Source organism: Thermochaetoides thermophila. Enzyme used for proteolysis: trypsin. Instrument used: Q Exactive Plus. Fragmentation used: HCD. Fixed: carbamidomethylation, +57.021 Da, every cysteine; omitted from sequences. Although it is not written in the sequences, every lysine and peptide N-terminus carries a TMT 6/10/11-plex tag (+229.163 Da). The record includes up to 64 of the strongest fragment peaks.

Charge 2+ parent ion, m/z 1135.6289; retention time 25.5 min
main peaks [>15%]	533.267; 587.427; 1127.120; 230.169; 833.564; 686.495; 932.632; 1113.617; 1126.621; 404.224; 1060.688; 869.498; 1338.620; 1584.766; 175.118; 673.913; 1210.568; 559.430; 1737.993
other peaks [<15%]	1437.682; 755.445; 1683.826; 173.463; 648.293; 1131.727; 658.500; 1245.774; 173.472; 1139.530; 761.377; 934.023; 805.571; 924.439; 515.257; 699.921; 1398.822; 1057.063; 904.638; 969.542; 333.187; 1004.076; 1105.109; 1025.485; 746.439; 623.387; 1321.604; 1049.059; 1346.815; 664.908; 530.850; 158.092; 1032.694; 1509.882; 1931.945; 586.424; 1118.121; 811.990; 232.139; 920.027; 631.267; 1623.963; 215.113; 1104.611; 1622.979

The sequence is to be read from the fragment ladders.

A neutral mass of 2269.243 Da follows from the precursor at m/z 1135.6289 with charge 2+.

Starting from water plus a proton (19.018), the y series reads from the C-terminus:
y1 175.118: +156.100 = R
y2 232.139: +57.021 = G
y3 333.187: +101.048 = T
y4 404.224: +71.037 = A
y5 533.267: +129.043 = E
y6 648.293: +115.026 = D
y7 761.377: +113.084 = L/I
y8 924.439: +163.062 = Y
y9 1025.485: +101.046 = T
y10 1139.530: +114.045 = N
y11 1210.568: +71.038 = A
y12 1338.620: +128.052 = Q
y13 1437.682: +99.062 = V
y14 1584.766: +147.084 = F
y15 1683.826: +99.060 = V
From the last y ion up to MH+: 586.42 = K(+229.16) with the terminal +229.16

b series (read from the N-terminus; start 1.007, a proton):
b1 587.427: +586.420 = K(+229.16) with the terminal +229.16
b2 686.495: +99.068 = V
b3 833.564: +147.069 = F
b4 932.632: +99.068 = V
b5 1060.688: +128.056 = Q
b6 1131.727: +71.039 = A
b7 1245.774: +114.047 = N
b8 1346.815: +101.041 = T
b9 1509.882: +163.067 = Y
b11 1737.993: +228.111 = tentatively D + L/I, or E + V, or M + P, order unknown

So the match is KVFVQANTYLDEATGR, and its mass works out to 2269.247 Da. The masses do not tell L from I, so that choice is not read from the ladders.

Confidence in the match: 0.99
Explained peaks:
158.092 → y1-17
175.118 → y1
215.113 → y2-17
230.169 → whole tag
232.139 → y2
333.187 → y3
404.224 → y4
515.257 → y5-18
533.267 → y5
559.430 → a1
587.427 → b1
631.267 → y6-17
648.293 → y6
658.500 → a2
664.908 → b8-18^2
673.913 → b8^2
686.495 → b2
746.439 → b9-18^2
755.445 → b9^2
761.377 → y7
805.571 → a3
811.990 → b10^2
833.564 → b3
869.498 → b11^2
904.638 → a4
924.439 → y8
932.632 → b4
934.023 → b12^2
969.542 → b13^2
1025.485 → y9
1032.694 → a5
1060.688 → b5
1126.621 → p-18^2
1127.120 → p-17^2
1131.727 → b6
1139.530 → y10
1210.568 → y11
1245.774 → b7
1321.604 → y12-17
1338.620 → y12
1346.815 → b8
1437.682 → y13
1509.882 → b9
1584.766 → y14
1683.826 → y15
1737.993 → b11